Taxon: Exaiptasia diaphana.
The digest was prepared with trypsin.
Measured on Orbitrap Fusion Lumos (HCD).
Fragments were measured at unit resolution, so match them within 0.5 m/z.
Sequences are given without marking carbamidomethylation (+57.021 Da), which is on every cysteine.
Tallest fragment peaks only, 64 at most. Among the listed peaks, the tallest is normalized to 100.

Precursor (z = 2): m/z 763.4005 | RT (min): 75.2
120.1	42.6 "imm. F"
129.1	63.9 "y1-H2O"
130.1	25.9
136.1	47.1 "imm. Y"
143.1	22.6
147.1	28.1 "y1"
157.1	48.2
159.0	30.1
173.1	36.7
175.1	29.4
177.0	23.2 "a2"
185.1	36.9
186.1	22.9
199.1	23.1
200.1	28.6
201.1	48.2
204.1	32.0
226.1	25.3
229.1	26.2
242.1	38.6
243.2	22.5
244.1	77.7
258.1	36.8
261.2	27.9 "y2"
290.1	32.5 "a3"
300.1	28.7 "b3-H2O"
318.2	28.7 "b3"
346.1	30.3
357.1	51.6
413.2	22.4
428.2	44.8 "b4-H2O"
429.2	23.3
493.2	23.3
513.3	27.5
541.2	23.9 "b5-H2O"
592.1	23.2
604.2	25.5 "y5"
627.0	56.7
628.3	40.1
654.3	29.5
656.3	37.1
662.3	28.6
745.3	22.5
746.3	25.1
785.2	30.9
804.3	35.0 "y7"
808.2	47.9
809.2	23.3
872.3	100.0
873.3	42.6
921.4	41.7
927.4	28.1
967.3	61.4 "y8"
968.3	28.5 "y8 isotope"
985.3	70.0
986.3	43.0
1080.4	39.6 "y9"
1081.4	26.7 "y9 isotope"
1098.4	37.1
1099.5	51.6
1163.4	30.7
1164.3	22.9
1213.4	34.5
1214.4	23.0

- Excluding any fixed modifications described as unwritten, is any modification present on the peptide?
  None to report.

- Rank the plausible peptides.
  GFIQLYSLDEVNK
Confidence: firm, 99%

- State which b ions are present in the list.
  b3.

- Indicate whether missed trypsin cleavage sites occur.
  Zero.

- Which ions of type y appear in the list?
  y1, y2, y5, y7, y8 and y9.